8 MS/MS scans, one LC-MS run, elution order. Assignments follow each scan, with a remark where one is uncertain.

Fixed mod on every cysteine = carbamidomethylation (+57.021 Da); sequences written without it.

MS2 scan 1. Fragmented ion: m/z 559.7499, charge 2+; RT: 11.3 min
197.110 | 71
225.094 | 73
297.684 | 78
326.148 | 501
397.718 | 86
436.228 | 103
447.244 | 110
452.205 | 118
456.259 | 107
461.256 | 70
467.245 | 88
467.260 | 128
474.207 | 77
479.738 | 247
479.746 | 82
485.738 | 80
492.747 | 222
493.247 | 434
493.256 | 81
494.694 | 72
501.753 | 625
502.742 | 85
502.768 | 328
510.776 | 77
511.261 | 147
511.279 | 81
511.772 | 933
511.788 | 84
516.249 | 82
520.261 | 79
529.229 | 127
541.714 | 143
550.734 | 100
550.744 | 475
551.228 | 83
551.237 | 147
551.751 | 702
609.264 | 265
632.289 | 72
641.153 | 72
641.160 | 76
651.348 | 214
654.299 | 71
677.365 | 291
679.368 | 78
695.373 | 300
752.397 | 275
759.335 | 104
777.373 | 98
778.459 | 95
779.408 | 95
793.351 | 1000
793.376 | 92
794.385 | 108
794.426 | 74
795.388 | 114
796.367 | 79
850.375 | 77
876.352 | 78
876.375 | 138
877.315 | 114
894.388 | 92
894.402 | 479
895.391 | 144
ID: SHTPSPTS[Phospho]PK
Confidence: 75%
Other candidates: SHTPSPT[Phospho]SPK - 10%; none of these - 15%
Protein: Adenylyl cyclase-associated protein 2 (CAP2, P40123)
Precursor neutral mass: 1117.485 Da
Explained peaks for the first candidate:
197.110 | 71 = n/a
225.094 | 73 = b2
297.684 | 78 = n/a
326.148 | 501 = b3
397.718 | 86 = n/a
436.228 | 103 = n/a
447.244 | 110 = n/a
452.205 | 118 = n/a
456.259 | 107 = n/a
461.256 | 70 = n/a
467.245 | 88 = y9-H3PO4++
467.260 | 128 = n/a
474.207 | 77 = n/a
479.738 | 247 = n/a
479.746 | 82 = n/a
485.738 | 80 = n/a
492.747 | 222 = n/a
493.247 | 434 = n/a
493.256 | 81 = n/a
494.694 | 72 = n/a
501.753 | 625 = n/a
502.742 | 85 = n/a
502.768 | 328 = n/a
510.776 | 77 = n/a
511.261 | 147 = n/a
511.279 | 81 = y5-H3PO4
511.772 | 933 = n/a
511.788 | 84 = n/a
516.249 | 82 = n/a
520.261 | 79 = n/a
529.229 | 127 = n/a
541.714 | 143 = n/a
550.734 | 100 = n/a
550.744 | 475 = prec-H2O++
551.228 | 83 = n/a
551.237 | 147 = prec-NH3++
551.751 | 702 = n/a
609.264 | 265 = y5
632.289 | 72 = n/a
641.153 | 72 = n/a
641.160 | 76 = n/a
651.348 | 214 = n/a
654.299 | 71 = n/a
677.365 | 291 = n/a
679.368 | 78 = n/a
695.373 | 300 = y7-H3PO4
752.397 | 275 = n/a
759.335 | 104 = n/a
777.373 | 98 = n/a
778.459 | 95 = n/a
779.408 | 95 = n/a
793.351 | 1000 = y7
793.376 | 92 = n/a
794.385 | 108 = n/a
794.426 | 74 = n/a
795.388 | 114 = n/a
796.367 | 79 = n/a
850.375 | 77 = n/a
876.352 | 78 = n/a
876.375 | 138 = y8-H2O
877.315 | 114 = n/a
894.388 | 92 = n/a
894.402 | 479 = y8
895.391 | 144 = n/a

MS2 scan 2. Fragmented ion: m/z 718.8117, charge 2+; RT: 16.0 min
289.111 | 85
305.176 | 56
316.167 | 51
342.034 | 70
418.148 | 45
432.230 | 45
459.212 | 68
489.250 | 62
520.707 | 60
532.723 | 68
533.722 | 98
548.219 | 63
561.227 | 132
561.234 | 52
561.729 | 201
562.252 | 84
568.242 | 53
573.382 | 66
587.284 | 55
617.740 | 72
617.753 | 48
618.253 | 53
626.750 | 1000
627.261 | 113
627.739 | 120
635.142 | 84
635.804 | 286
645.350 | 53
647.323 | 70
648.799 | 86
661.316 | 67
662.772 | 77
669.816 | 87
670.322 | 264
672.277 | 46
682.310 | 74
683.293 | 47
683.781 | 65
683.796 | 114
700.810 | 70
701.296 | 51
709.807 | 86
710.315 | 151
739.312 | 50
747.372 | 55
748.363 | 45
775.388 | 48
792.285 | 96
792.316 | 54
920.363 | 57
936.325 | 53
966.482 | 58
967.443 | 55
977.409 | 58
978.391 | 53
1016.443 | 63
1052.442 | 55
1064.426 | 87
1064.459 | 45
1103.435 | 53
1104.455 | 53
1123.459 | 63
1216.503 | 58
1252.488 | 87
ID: AIMGSGKEDY[Phospho]TGK
Confidence: 99%
Calculated monoisotopic mass: 1435.6054 Da
Intensity explained: 37%
Bond coverage: 9 of 12
Protein: Spermine synthase (SMS, P52788)
Precursor neutral mass: 1435.609 Da
Explained peaks:
289.111 | 85 = n/a
305.176 | 56 = y3
316.167 | 51 = b3
342.034 | 70 = n/a
418.148 | 45 = n/a
432.230 | 45 = n/a
459.212 | 68 = n/a
489.250 | 62 = n/a
520.707 | 60 = n/a
532.723 | 68 = y9++
533.722 | 98 = n/a
548.219 | 63 = y4
561.227 | 132 = y10++
561.234 | 52 = n/a
561.729 | 201 = n/a
562.252 | 84 = n/a
568.242 | 53 = n/a
573.382 | 66 = n/a
587.284 | 55 = n/a
617.740 | 72 = y11-H2O++
617.753 | 48 = n/a
618.253 | 53 = n/a
626.750 | 1000 = y11++
627.261 | 113 = n/a
627.739 | 120 = n/a
635.142 | 84 = n/a
635.804 | 286 = n/a
645.350 | 53 = b7
647.323 | 70 = n/a
648.799 | 86 = n/a
661.316 | 67 = n/a
662.772 | 77 = n/a
669.816 | 87 = prec-H3PO4++
670.322 | 264 = n/a
672.277 | 46 = n/a
682.310 | 74 = n/a
683.293 | 47 = y12++
683.781 | 65 = n/a
683.796 | 114 = n/a
700.810 | 70 = n/a
701.296 | 51 = n/a
709.807 | 86 = prec-H2O++
710.315 | 151 = n/a
739.312 | 50 = n/a
747.372 | 55 = n/a
748.363 | 45 = n/a
775.388 | 48 = n/a
792.285 | 96 = y6
792.316 | 54 = n/a
920.363 | 57 = y7
936.325 | 53 = n/a
966.482 | 58 = n/a
967.443 | 55 = n/a
977.409 | 58 = y8
978.391 | 53 = n/a
1016.443 | 63 = n/a
1052.442 | 55 = n/a
1064.426 | 87 = y9
1064.459 | 45 = n/a
1103.435 | 53 = y10-H2O
1104.455 | 53 = n/a
1123.459 | 63 = n/a
1216.503 | 58 = n/a
1252.488 | 87 = y11

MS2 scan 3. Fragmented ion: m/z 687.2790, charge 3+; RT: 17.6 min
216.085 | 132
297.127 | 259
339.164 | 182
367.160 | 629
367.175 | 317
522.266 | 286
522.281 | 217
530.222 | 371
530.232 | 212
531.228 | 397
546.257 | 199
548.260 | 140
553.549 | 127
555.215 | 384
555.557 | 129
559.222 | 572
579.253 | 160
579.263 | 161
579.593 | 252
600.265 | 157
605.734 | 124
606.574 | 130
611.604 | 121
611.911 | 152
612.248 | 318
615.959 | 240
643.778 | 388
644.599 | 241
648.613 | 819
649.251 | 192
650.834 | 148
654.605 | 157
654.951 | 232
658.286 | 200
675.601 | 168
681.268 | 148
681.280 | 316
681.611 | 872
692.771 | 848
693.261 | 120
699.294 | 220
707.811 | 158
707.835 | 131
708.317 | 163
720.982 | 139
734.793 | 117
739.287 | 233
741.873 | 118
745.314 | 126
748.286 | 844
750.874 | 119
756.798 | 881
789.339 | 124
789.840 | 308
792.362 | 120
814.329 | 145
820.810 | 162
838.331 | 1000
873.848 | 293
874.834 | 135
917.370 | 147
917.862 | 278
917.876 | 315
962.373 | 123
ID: EPSAYQSSTRS[Phospho]PS[Phospho]PYSR
Confidence: 75%
Other candidates: EPSAYQSST[Phospho]RSPS[Phospho]PYSR - 10%; none of these - 15%
Protein: Cyclin-dependent kinase 12 (CDK12, Q9NYV4)
Precursor neutral mass: 2058.815 Da
Explained peaks for the first candidate:
216.085 | 132 = n/a
297.127 | 259 = n/a
339.164 | 182 = n/a
367.160 | 629 = b4-H2O
367.175 | 317 = n/a
522.266 | 286 = y4
522.281 | 217 = n/a
530.222 | 371 = b5-H2O
530.232 | 212 = n/a
531.228 | 397 = n/a
546.257 | 199 = n/a
548.260 | 140 = n/a
553.549 | 127 = n/a
555.215 | 384 = y8++
555.557 | 129 = n/a
559.222 | 572 = n/a
579.253 | 160 = n/a
579.263 | 161 = n/a
579.593 | 252 = n/a
600.265 | 157 = y10-H3PO4++
605.734 | 124 = y9++
606.574 | 130 = n/a
611.604 | 121 = n/a
611.911 | 152 = y15+++
612.248 | 318 = y15+++ 13C
615.959 | 240 = n/a
643.778 | 388 = y11-H3PO4++
644.599 | 241 = n/a
648.613 | 819 = n/a
649.251 | 192 = y10++
650.834 | 148 = n/a
654.605 | 157 = n/a
654.951 | 232 = n/a
658.286 | 200 = b6-H2O
675.601 | 168 = n/a
681.268 | 148 = prec-H2O+++
681.280 | 316 = n/a
681.611 | 872 = n/a
692.771 | 848 = y11++
693.261 | 120 = n/a
699.294 | 220 = n/a
707.811 | 158 = y12-H3PO4++
707.835 | 131 = n/a
708.317 | 163 = y12-H3PO4++ 13C
720.982 | 139 = n/a
734.793 | 117 = n/a
739.287 | 233 = n/a
741.873 | 118 = n/a
745.314 | 126 = b7-H2O
748.286 | 844 = y12-NH3++
750.874 | 119 = n/a
756.798 | 881 = y12++
789.339 | 124 = y13-H3PO4++
789.840 | 308 = n/a
792.362 | 120 = n/a
814.329 | 145 = n/a
820.810 | 162 = n/a
838.331 | 1000 = y13++
873.848 | 293 = y14++
874.834 | 135 = n/a
917.370 | 147 = y15++
917.862 | 278 = n/a
917.876 | 315 = y15++ 13C
962.373 | 123 = n/a

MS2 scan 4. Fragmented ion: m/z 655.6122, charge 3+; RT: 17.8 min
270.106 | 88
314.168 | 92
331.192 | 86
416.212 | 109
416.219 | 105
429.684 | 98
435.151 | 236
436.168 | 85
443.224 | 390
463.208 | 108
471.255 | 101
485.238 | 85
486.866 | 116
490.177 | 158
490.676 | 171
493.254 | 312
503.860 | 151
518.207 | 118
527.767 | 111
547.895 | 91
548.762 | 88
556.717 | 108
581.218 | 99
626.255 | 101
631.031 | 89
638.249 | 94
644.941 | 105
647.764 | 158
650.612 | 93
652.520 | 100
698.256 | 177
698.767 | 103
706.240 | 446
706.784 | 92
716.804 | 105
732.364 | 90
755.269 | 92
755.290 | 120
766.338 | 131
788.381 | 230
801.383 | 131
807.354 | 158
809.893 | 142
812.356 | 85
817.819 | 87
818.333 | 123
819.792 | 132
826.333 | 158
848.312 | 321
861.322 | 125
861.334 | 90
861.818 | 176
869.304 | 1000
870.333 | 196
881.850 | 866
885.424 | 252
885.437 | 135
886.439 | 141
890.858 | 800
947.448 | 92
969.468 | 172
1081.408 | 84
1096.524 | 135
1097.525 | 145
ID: ALEQKPDDAQYY[Phospho]CQR
Confidence: 90%
Calculated monoisotopic mass: 1963.8135 Da
Intensity explained: 40%
Bond coverage: 6 of 14
Protein: Protein SGT1 homolog (SUGT1, Q9Y2Z0)
Precursor neutral mass: 1963.815 Da
Explained peaks:
270.106 | 88 = n/a
314.168 | 92 = b3
331.192 | 86 = n/a
416.212 | 109 = n/a
416.219 | 105 = n/a
429.684 | 98 = n/a
435.151 | 236 = y5++
436.168 | 85 = n/a
443.224 | 390 = n/a
463.208 | 108 = y3
471.255 | 101 = n/a
485.238 | 85 = n/a
486.866 | 116 = n/a
490.177 | 158 = n/a
490.676 | 171 = y6-NH3++
493.254 | 312 = n/a
503.860 | 151 = n/a
518.207 | 118 = n/a
527.767 | 111 = n/a
547.895 | 91 = n/a
548.762 | 88 = b10++
556.717 | 108 = n/a
581.218 | 99 = n/a
626.255 | 101 = n/a
631.031 | 89 = n/a
638.249 | 94 = n/a
644.941 | 105 = n/a
647.764 | 158 = n/a
650.612 | 93 = n/a
652.520 | 100 = n/a
698.256 | 177 = y10++
698.767 | 103 = n/a
706.240 | 446 = y4
706.784 | 92 = n/a
716.804 | 105 = n/a
732.364 | 90 = n/a
755.269 | 92 = n/a
755.290 | 120 = n/a
766.338 | 131 = n/a
788.381 | 230 = n/a
801.383 | 131 = n/a
807.354 | 158 = n/a
809.893 | 142 = n/a
812.356 | 85 = n/a
817.819 | 87 = y12-NH3++
818.333 | 123 = n/a
819.792 | 132 = n/a
826.333 | 158 = y12++
848.312 | 321 = n/a
861.322 | 125 = n/a
861.334 | 90 = n/a
861.818 | 176 = n/a
869.304 | 1000 = y5
870.333 | 196 = n/a
881.850 | 866 = y13-H2O++
885.424 | 252 = n/a
885.437 | 135 = n/a
886.439 | 141 = n/a
890.858 | 800 = y13++
947.448 | 92 = n/a
969.468 | 172 = n/a
1081.408 | 84 = n/a
1096.524 | 135 = b10
1097.525 | 145 = b10 13C

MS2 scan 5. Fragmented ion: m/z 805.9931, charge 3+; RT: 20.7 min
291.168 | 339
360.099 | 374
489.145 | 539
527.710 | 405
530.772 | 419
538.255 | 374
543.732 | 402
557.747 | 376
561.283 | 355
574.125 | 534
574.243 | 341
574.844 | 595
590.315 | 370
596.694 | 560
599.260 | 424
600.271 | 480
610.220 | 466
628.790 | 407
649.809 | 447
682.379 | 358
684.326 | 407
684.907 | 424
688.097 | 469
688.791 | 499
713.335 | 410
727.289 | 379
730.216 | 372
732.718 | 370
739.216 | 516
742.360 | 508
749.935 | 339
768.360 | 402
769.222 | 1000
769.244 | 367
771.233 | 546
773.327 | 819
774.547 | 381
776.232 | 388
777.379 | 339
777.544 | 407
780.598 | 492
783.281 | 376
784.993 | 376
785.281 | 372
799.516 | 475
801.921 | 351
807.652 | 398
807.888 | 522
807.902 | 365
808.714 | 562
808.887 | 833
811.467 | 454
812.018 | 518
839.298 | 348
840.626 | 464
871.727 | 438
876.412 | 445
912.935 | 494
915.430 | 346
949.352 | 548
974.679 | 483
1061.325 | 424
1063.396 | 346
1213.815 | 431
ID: DDEEKPKIEDVGS[Phospho]DEEDDSGK
Confidence: 85%
Other candidates: none of these - 15%
Calculated monoisotopic mass: 2414.9486 Da
Intensity explained: 14%
Bond coverage: 6 of 20
Precursor neutral mass: 2414.957 Da
Explained peaks:
291.168 | 339 = y3
360.099 | 374 = b3
489.145 | 539 = b4
527.710 | 405 = n/a
530.772 | 419 = n/a
538.255 | 374 = n/a
543.732 | 402 = n/a
557.747 | 376 = n/a
561.283 | 355 = n/a
574.125 | 534 = n/a
574.243 | 341 = n/a
574.844 | 595 = n/a
590.315 | 370 = n/a
596.694 | 560 = n/a
599.260 | 424 = n/a
600.271 | 480 = b10++
610.220 | 466 = n/a
628.790 | 407 = n/a
649.809 | 447 = b11++
682.379 | 358 = n/a
684.326 | 407 = n/a
684.907 | 424 = n/a
688.097 | 469 = n/a
688.791 | 499 = n/a
713.335 | 410 = n/a
727.289 | 379 = n/a
730.216 | 372 = n/a
732.718 | 370 = n/a
739.216 | 516 = n/a
742.360 | 508 = n/a
749.935 | 339 = n/a
768.360 | 402 = n/a
769.222 | 1000 = n/a
769.244 | 367 = n/a
771.233 | 546 = n/a
773.327 | 819 = prec-H3PO4+++
774.547 | 381 = n/a
776.232 | 388 = n/a
777.379 | 339 = n/a
777.544 | 407 = n/a
780.598 | 492 = n/a
783.281 | 376 = n/a
784.993 | 376 = n/a
785.281 | 372 = n/a
799.516 | 475 = n/a
801.921 | 351 = n/a
807.652 | 398 = n/a
807.888 | 522 = n/a
807.902 | 365 = n/a
808.714 | 562 = n/a
808.887 | 833 = n/a
811.467 | 454 = n/a
812.018 | 518 = n/a
839.298 | 348 = n/a
840.626 | 464 = n/a
871.727 | 438 = n/a
876.412 | 445 = n/a
912.935 | 494 = n/a
915.430 | 346 = y17-H3PO4++
949.352 | 548 = n/a
974.679 | 483 = n/a
1061.325 | 424 = y9
1063.396 | 346 = b18++
1213.815 | 431 = n/a

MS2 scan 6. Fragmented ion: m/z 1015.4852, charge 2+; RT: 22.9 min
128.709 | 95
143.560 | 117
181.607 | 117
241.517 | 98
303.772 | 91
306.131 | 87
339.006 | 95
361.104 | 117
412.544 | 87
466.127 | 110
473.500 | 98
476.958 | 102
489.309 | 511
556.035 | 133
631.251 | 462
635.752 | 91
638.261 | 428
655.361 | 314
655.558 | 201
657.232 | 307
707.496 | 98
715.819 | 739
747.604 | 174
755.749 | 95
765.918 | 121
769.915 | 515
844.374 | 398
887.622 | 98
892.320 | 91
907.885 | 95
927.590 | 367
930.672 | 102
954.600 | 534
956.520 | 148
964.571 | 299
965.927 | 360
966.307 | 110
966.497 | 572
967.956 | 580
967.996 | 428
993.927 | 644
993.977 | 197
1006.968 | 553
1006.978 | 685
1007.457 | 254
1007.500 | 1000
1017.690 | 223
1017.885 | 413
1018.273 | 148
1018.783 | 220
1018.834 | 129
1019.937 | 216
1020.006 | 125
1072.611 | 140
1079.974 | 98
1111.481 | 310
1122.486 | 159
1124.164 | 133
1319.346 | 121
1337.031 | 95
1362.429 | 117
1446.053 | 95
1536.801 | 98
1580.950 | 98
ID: RVEAAQET[Phospho]VADYQQTIK
Confidence: 55%
Other candidates: RVEAAQETVADY[Phospho]QQTIK - 5%; none of these - 40%
Precursor neutral mass: 2028.956 Da
Explained peaks for the first candidate:
128.709 | 95 = n/a
143.560 | 117 = n/a
181.607 | 117 = n/a
241.517 | 98 = n/a
303.772 | 91 = n/a
306.131 | 87 = n/a
339.006 | 95 = n/a
361.104 | 117 = n/a
412.544 | 87 = n/a
466.127 | 110 = n/a
473.500 | 98 = n/a
476.958 | 102 = n/a
489.309 | 511 = y4
556.035 | 133 = n/a
631.251 | 462 = n/a
635.752 | 91 = n/a
638.261 | 428 = n/a
655.361 | 314 = b6
655.558 | 201 = n/a
657.232 | 307 = n/a
707.496 | 98 = n/a
715.819 | 739 = n/a
747.604 | 174 = n/a
755.749 | 95 = n/a
765.918 | 121 = n/a
769.915 | 515 = n/a
844.374 | 398 = n/a
887.622 | 98 = n/a
892.320 | 91 = n/a
907.885 | 95 = n/a
927.590 | 367 = n/a
930.672 | 102 = n/a
954.600 | 534 = n/a
956.520 | 148 = n/a
964.571 | 299 = n/a
965.927 | 360 = n/a
966.307 | 110 = n/a
966.497 | 572 = y8
967.956 | 580 = n/a
967.996 | 428 = n/a
993.927 | 644 = n/a
993.977 | 197 = n/a
1006.968 | 553 = prec-NH3++
1006.978 | 685 = n/a
1007.457 | 254 = n/a
1007.500 | 1000 = n/a
1017.690 | 223 = n/a
1017.885 | 413 = n/a
1018.273 | 148 = n/a
1018.783 | 220 = n/a
1018.834 | 129 = n/a
1019.937 | 216 = n/a
1020.006 | 125 = n/a
1072.611 | 140 = n/a
1079.974 | 98 = n/a
1111.481 | 310 = n/a
1122.486 | 159 = n/a
1124.164 | 133 = n/a
1319.346 | 121 = n/a
1337.031 | 95 = n/a
1362.429 | 117 = n/a
1446.053 | 95 = n/a
1536.801 | 98 = n/a
1580.950 | 98 = n/a

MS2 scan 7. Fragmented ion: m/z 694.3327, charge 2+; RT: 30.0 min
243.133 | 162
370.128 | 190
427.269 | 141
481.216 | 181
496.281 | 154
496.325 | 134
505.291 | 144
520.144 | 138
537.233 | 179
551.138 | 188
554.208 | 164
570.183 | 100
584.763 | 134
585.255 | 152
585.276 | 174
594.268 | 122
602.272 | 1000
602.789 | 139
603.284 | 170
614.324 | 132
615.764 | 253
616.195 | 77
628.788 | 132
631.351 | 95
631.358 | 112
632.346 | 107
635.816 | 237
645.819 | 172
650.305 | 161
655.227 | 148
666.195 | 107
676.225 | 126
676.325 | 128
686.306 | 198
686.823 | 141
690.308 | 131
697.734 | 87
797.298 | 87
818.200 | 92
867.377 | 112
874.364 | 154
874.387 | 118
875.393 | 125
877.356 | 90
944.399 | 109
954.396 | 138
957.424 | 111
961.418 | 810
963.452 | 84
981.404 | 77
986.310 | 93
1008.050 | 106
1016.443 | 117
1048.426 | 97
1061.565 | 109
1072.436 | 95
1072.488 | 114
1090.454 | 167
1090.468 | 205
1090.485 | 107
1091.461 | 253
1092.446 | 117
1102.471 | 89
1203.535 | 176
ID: ALIESY[Phospho]QNLTR
Confidence: 95%
Calculated monoisotopic mass: 1386.6544 Da
Intensity explained: 34%
Bond coverage: 5 of 10
Protein: Abl interactor 1 (ABI1, Q8IZP0)
Precursor neutral mass: 1386.651 Da
Explained peaks:
243.133 | 162 = n/a
370.128 | 190 = n/a
427.269 | 141 = n/a
481.216 | 181 = y7++
496.281 | 154 = b5-H2O
496.325 | 134 = n/a
505.291 | 144 = n/a
520.144 | 138 = n/a
537.233 | 179 = n/a
551.138 | 188 = n/a
554.208 | 164 = n/a
570.183 | 100 = n/a
584.763 | 134 = n/a
585.255 | 152 = n/a
585.276 | 174 = n/a
594.268 | 122 = n/a
602.272 | 1000 = y9++
602.789 | 139 = n/a
603.284 | 170 = n/a
614.324 | 132 = y5-NH3
615.764 | 253 = n/a
616.195 | 77 = n/a
628.788 | 132 = n/a
631.351 | 95 = y5
631.358 | 112 = n/a
632.346 | 107 = n/a
635.816 | 237 = n/a
645.819 | 172 = n/a
650.305 | 161 = y10-NH3++
655.227 | 148 = n/a
666.195 | 107 = n/a
676.225 | 126 = n/a
676.325 | 128 = n/a
686.306 | 198 = n/a
686.823 | 141 = n/a
690.308 | 131 = n/a
697.734 | 87 = n/a
797.298 | 87 = n/a
818.200 | 92 = n/a
867.377 | 112 = b7-H2O
874.364 | 154 = n/a
874.387 | 118 = y6
875.393 | 125 = y6 13C
877.356 | 90 = n/a
944.399 | 109 = y7-NH3
954.396 | 138 = n/a
957.424 | 111 = n/a
961.418 | 810 = y7
963.452 | 84 = n/a
981.404 | 77 = b8-H2O
986.310 | 93 = n/a
1008.050 | 106 = n/a
1016.443 | 117 = n/a
1048.426 | 97 = n/a
1061.565 | 109 = n/a
1072.436 | 95 = y8-H2O
1072.488 | 114 = n/a
1090.454 | 167 = y8
1090.468 | 205 = n/a
1090.485 | 107 = n/a
1091.461 | 253 = n/a
1092.446 | 117 = n/a
1102.471 | 89 = n/a
1203.535 | 176 = y9

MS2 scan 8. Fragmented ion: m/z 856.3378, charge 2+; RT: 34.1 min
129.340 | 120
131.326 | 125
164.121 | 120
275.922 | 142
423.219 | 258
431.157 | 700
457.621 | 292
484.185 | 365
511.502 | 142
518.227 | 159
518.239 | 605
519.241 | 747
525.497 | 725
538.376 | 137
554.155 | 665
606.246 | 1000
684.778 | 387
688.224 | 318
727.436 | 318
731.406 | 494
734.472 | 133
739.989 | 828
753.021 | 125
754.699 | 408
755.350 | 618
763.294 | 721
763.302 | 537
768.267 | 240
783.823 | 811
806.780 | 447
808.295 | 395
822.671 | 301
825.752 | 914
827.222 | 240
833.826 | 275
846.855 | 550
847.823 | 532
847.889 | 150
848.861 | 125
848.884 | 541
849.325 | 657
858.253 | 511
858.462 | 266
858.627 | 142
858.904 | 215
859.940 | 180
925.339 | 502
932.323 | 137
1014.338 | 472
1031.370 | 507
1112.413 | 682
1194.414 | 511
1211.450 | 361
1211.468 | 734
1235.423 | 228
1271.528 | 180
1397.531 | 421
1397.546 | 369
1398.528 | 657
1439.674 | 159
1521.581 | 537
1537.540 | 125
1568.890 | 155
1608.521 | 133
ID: WQGETWY[Phospho]YGPCGK
Confidence: 75%
Other candidates: WQGETWYY[Phospho]GPCGK - 15%
Protein: Bromodomain adjacent to zinc finger domain protein 2A (BAZ2A, Q9UIF9)
Precursor neutral mass: 1710.661 Da
Explained peaks for the first candidate:
129.340 | 120 = n/a
131.326 | 125 = n/a
164.121 | 120 = n/a
275.922 | 142 = n/a
423.219 | 258 = n/a
431.157 | 700 = n/a
457.621 | 292 = n/a
484.185 | 365 = b4-NH3
511.502 | 142 = n/a
518.227 | 159 = n/a
518.239 | 605 = y5
519.241 | 747 = n/a
525.497 | 725 = n/a
538.376 | 137 = n/a
554.155 | 665 = n/a
606.246 | 1000 = n/a
684.778 | 387 = n/a
688.224 | 318 = n/a
727.436 | 318 = n/a
731.406 | 494 = n/a
734.472 | 133 = n/a
739.989 | 828 = n/a
753.021 | 125 = n/a
754.699 | 408 = n/a
755.350 | 618 = n/a
763.294 | 721 = y12++
763.302 | 537 = n/a
768.267 | 240 = n/a
783.823 | 811 = n/a
806.780 | 447 = n/a
808.295 | 395 = n/a
822.671 | 301 = n/a
825.752 | 914 = n/a
827.222 | 240 = n/a
833.826 | 275 = n/a
846.855 | 550 = n/a
847.823 | 532 = prec-NH3++
847.889 | 150 = n/a
848.861 | 125 = n/a
848.884 | 541 = n/a
849.325 | 657 = n/a
858.253 | 511 = n/a
858.462 | 266 = n/a
858.627 | 142 = n/a
858.904 | 215 = n/a
859.940 | 180 = n/a
925.339 | 502 = n/a
932.323 | 137 = n/a
1014.338 | 472 = b7-NH3
1031.370 | 507 = b7
1112.413 | 682 = n/a
1194.414 | 511 = b8
1211.450 | 361 = n/a
1211.468 | 734 = y9
1235.423 | 228 = n/a
1271.528 | 180 = n/a
1397.531 | 421 = y11
1397.546 | 369 = n/a
1398.528 | 657 = y11 13C
1439.674 | 159 = n/a
1521.581 | 537 = n/a
1537.540 | 125 = n/a
1568.890 | 155 = n/a
1608.521 | 133 = n/a

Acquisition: Sampled organism(s): Homo sapiens. The sample: strain: HEK293T; material: cell lysate; extract: TiO2 phosphopeptide enrichment. The proteins underwent trypsin digestion.